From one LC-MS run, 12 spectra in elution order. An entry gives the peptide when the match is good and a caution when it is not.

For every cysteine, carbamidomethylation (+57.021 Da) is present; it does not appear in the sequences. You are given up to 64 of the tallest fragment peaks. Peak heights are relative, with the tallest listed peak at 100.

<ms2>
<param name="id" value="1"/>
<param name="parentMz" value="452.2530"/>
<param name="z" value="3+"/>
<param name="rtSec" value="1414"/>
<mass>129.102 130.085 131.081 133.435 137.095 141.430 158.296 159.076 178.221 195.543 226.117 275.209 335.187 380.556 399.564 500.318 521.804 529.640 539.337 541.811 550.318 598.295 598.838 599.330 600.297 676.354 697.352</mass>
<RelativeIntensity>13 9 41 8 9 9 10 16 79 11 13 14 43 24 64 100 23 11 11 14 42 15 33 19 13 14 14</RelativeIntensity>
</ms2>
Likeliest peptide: SAPGGGSK[GG]VPQKK [fairly confident, 90%]
Mods: a diglycine remnant of ubiquitin on K8
Calculated mass: 1353.7365 Da
Explained intensity: 59%
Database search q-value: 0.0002
From protein: Nucleophosmin (NPM1, P06748)
Position in protein: 143-155
Organism: Homo sapiens
Fragment annotation: y2 at 275.209, y4 at 500.318, y9++ at 521.804, y10++ at 550.318, y11++ at 598.838, y11+++ at 399.564, b2 at 159.076, y1-H2O at 129.102, y1-NH3 at 130.085, y10-NH3++ at 541.811, a2 at 131.081, int PQ at 226.117, int PGGGSK[GG] at 598.295

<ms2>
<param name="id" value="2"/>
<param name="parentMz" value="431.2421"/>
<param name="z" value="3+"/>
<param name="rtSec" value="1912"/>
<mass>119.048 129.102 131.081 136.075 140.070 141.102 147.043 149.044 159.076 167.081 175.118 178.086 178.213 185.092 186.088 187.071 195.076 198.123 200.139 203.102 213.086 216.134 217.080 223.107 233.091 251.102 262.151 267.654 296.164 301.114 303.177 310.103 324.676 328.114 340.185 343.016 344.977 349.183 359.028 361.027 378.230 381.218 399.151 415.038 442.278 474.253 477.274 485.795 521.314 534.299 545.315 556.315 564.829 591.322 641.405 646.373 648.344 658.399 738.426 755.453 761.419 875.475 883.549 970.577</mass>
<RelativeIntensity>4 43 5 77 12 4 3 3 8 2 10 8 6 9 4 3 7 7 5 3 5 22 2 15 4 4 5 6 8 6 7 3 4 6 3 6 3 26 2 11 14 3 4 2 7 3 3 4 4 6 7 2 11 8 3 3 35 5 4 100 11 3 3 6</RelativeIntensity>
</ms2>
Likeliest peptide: YSASKPLK[GG]GAR [confident, 99%]
Mods: a diglycine remnant of ubiquitin on K8
Calculated mass: 1290.7044 Da
Explained intensity: 53%
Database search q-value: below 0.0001
From protein: Adenosylhomocysteinase (AHCY, P23526)
Position in protein: 39-49
Organism: Homo sapiens
Fragment annotation: y1 at 175.118, y3 at 303.177, y4 at 545.315, y5 at 658.399, y6 at 755.453, y6++ at 378.230, y7 at 883.549, y7++ at 442.278, y8 at 970.577, y8++ at 485.795, y9++ at 521.314, y10++ at 564.829, b2 at 251.102, y6-NH3 at 738.426, y8-NH3++ at 477.274, y10-NH3++ at 556.315, b2-H2O at 233.091, a2 at 223.107, int SA-CO at 131.081, int SA at 159.076, int SK-H2O at 198.123, int SK at 216.134, imm. Y at 136.075

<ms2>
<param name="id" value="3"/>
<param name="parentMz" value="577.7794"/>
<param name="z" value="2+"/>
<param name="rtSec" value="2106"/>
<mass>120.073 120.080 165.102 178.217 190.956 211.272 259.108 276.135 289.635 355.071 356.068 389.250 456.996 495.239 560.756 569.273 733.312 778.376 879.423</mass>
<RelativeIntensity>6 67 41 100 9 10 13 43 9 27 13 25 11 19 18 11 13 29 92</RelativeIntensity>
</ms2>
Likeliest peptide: FQTMEEK[GG]K [leaning, 70%]; alternatively FQTMEEKK[GG] [doubtful, 20%]
The fragments leave the site open.
From protein: Large ribosomal subunit protein uL3 (RPL3, P39023)
Position in protein: 379-386
Organism: Homo sapiens
Fragment annotation (first sequence): y2 at 389.250, y5 at 778.376, y6 at 879.423, b2 at 276.135, y7-H2O++ at 495.239, b2-NH3 at 259.108, precursor-NH3++ at 569.273, imm. F at 120.080

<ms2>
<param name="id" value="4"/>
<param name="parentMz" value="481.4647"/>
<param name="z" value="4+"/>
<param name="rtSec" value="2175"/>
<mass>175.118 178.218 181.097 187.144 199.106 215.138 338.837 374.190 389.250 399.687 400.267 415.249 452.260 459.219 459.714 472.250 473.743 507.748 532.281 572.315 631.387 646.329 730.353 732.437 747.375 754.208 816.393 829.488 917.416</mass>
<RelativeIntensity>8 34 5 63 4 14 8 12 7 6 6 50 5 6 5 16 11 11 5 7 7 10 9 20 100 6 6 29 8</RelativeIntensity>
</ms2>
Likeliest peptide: YK[GG]DDADSPTEDGDKPR [fairly confident, 90%]
Mods: a diglycine remnant of ubiquitin on K2
Calculated mass: 1921.8290 Da
Explained intensity: 14%
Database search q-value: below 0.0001
From protein: E3 ubiquitin-protein ligase MGRN1 (MGRN1, O60291)
Position in protein: 100-115
Organism: Homo sapiens
Fragment annotation: y1 at 175.118, y3 at 400.267, y5 at 572.315, y7 at 816.393, y8 at 917.416, y8++ at 459.219, y9++ at 507.748, y9+++ at 338.837, y7-H2O++ at 399.687

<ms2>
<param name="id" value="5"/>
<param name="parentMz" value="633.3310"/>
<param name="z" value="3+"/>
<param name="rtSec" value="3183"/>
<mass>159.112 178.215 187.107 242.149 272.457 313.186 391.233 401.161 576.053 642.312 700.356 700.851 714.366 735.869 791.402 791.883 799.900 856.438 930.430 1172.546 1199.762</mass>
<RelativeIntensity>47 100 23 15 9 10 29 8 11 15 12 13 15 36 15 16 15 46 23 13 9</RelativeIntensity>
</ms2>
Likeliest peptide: SVLQAVQK[GG]TDEGHPFK [fairly confident, 90%]
Mods: a diglycine remnant of ubiquitin on K8
Calculated mass: 1896.9694 Da
Explained intensity: 53%
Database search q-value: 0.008
From protein: Reticulon-1 (RTN1, Q16799)
Position in protein: 643-658
Organism: Homo sapiens
Fragment annotation: y3 at 391.233, y8 at 930.430, y11++ at 700.356, y12++ at 735.869, y13++ at 799.900, y14++ at 856.438, b2 at 187.107, a2 at 159.112, int LQ at 242.149, int LQA at 313.186

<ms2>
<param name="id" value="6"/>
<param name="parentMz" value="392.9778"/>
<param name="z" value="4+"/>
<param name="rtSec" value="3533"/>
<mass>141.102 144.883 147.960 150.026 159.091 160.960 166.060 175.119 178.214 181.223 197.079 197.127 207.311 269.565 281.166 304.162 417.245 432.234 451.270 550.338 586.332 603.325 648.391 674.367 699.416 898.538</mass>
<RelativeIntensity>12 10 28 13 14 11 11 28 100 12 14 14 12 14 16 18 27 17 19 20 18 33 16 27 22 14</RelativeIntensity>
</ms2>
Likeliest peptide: KK[GG]SGALPVAWLER [tentative, 55%]; alternatively K[GG]KSGALPVAWLER [tentative, 40%]
The fragments leave the site open.
From protein: GPI-anchor transamidase component GPAA1 (GPAA1, O43292)
Position in protein: 82-94
Organism: Homo sapiens
Fragment annotation (first sequence): y1 at 175.119, y2 at 304.162, y3 at 417.245, y4 at 603.325, y5 at 674.367, b5 at 586.332, b6 at 699.416, imm. W at 159.091

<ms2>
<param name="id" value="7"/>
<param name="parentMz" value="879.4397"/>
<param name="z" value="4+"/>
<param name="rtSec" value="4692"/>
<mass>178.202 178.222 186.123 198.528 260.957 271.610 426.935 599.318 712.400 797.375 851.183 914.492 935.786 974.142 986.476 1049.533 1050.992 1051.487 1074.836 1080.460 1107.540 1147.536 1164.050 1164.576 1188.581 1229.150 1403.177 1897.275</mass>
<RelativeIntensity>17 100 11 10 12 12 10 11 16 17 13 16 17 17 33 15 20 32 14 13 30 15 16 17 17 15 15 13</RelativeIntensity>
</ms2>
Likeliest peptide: K[GG]ENIIAFEEIIEPYRLHEDDKEQDIADK [tentative, 60%]; alternatively something unlisted [tentative, 40%]
Fragment annotation: y16++ at 986.476, y17++ at 1050.992, y18++ at 1107.540, b4 at 599.318, b5 at 712.400, b9 at 1188.581, y17++ isotope at 1051.487

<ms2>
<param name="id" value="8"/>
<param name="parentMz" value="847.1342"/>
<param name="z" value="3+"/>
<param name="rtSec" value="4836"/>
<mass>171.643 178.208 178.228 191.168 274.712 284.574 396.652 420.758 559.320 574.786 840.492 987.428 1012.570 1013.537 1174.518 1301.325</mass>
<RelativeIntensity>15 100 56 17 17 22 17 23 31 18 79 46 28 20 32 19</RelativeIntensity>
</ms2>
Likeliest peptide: ALPLTK[GG]VVQNDAYTAPALPSSIR [tentative, 60%]; alternatively something unlisted [tentative, 40%]
Fragment annotation: y5 at 559.320, y8 at 840.492, y8++ at 420.758, y10 at 1012.570, y18-H2O++ at 1013.537

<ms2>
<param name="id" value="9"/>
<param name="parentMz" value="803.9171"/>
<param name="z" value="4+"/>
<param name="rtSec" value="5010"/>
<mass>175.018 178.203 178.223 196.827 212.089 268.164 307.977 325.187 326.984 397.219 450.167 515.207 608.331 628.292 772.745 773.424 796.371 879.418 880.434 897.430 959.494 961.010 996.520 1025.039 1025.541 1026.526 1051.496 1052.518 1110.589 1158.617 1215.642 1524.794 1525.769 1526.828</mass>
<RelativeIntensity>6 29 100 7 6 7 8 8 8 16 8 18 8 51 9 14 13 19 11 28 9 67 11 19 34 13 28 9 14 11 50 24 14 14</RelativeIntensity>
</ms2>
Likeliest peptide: [Acetyl]-MFHGIPATPGIGAPGNKPELYEEVK[GG]LYK [leaning, 70%]; alternatively [Acetyl]-MFHGIPATPGIGAPGNKPELYEEVKLYK[GG] [doubtful, 15%]; alternatively something unlisted [doubtful, 15%]
The fragments leave the site open.
From protein: Vacuolar protein sorting-associated protein 28 homolog (VPS28, Q9UK41)
Position in protein: 1-28
Organism: Homo sapiens
Fragment annotation (first sequence): y11 at 1524.794, y15++ at 961.010, y16++ at 996.520, y17++ at 1025.039, y20++ at 1158.617, y20+++ at 772.745, b4 at 515.207, b5 at 628.292, b7 at 796.371, b8 at 897.430, b10 at 1051.496, b8-H2O at 879.418, int GIP at 268.164, int PGIG at 325.187, int PGNK at 397.219, y17++ isotope at 1025.541

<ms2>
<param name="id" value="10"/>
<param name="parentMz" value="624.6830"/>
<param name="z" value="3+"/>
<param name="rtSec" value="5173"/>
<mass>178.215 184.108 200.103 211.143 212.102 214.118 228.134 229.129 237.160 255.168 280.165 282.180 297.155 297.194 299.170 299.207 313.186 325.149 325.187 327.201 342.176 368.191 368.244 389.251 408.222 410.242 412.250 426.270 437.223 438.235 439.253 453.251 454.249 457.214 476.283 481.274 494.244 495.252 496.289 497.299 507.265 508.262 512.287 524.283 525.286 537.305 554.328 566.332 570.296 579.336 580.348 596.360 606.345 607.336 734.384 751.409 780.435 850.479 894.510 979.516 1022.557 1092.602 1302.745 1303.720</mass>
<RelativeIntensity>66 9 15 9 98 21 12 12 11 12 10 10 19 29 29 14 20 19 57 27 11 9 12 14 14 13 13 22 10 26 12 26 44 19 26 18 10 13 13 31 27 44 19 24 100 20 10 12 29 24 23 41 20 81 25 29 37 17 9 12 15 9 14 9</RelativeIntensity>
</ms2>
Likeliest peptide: MPEVIPILEVQFSK[GG]K [fairly confident, 90%]; alternatively MPEVIPILEVQFSKK[GG] [doubtful, 5%]
The fragments leave the site open.
Mods: a diglycine remnant of ubiquitin on K14
Calculated mass: 1871.0227 Da
Explained intensity: 16%
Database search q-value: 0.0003
From protein: Synaptosomal-associated protein 47 (SNAP47, Q5SQN1)
Position in protein: 332-346
Organism: Homo sapiens
Fragment annotation (first sequence): y2 at 389.251, y3 at 476.283, y5 at 751.409, y6 at 850.479, y7 at 979.516, y8 at 1092.602, y10 at 1302.745, b4 at 457.214, b5 at 570.296, b7 at 780.435, b9 at 1022.557, y5-NH3 at 734.384

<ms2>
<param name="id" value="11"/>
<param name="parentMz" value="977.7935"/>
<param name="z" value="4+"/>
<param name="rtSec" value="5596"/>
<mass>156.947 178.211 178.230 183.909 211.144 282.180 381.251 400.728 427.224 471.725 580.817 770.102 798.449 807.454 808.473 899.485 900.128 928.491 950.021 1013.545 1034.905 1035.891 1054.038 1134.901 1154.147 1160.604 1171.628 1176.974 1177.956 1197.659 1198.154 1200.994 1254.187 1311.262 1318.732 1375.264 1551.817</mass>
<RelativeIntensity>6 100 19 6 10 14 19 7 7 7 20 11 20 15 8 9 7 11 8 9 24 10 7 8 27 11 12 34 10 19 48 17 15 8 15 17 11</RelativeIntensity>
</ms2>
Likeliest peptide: VPLAPITDPQQLQLSPLKGLSLVDK[GG]ENTPPALSGTR [doubtful, 35%]; alternatively VPLAPITDPQQLQLSPLK[GG]GLSLVDKENTPPALSGTR [doubtful, 20%]; alternatively something unlisted [tentative, 45%]
The fragments leave the site open.
Fragment annotation (first sequence): y8 at 798.449, y9 at 899.485, y10 at 1013.545, y21++ at 1154.147, y22++ at 1197.659, y23++ at 1254.187, b4 at 381.251, b8 at 807.454, b25-NH3++ at 1375.264, int PLA at 282.180, int PITD at 427.224, y22++ isotope at 1198.154

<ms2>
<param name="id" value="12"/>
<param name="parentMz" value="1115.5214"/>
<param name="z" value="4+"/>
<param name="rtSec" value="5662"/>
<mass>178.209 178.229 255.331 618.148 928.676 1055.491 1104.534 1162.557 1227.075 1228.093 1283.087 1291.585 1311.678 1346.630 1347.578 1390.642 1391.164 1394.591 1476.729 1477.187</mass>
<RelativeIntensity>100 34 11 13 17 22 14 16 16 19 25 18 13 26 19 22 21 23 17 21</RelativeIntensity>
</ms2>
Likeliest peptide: EALKDEYDDLSDLTAAQQETLSDWESQFTFK[GG]YHHVGK [tentative, 40%]; alternatively EALKDEYDDLSDLTAAQQETLSDWESQFTFKYHHVGK[GG] [doubtful, 20%]; alternatively something unlisted [tentative, 40%]
The fragments leave the site open.
Fragment annotation (first sequence): y16++ at 1055.491, y18++ at 1162.557, y19++ at 1227.075, y22++ at 1390.642, b12 at 1394.591, y21-NH3++ at 1346.630

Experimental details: Origin (species): Homo sapiens. Sample details: strain: HEK293T; material: cells; genotype: mysterin ATPase mutant (K2426A/K2775A) overexpression; extract: K-ε-GG ubiquitin remnant peptide enrichment. The protease here was trypsin. Tandem mass spectra were obtained on Orbitrap Fusion Lumos by means of HCD fragmentation.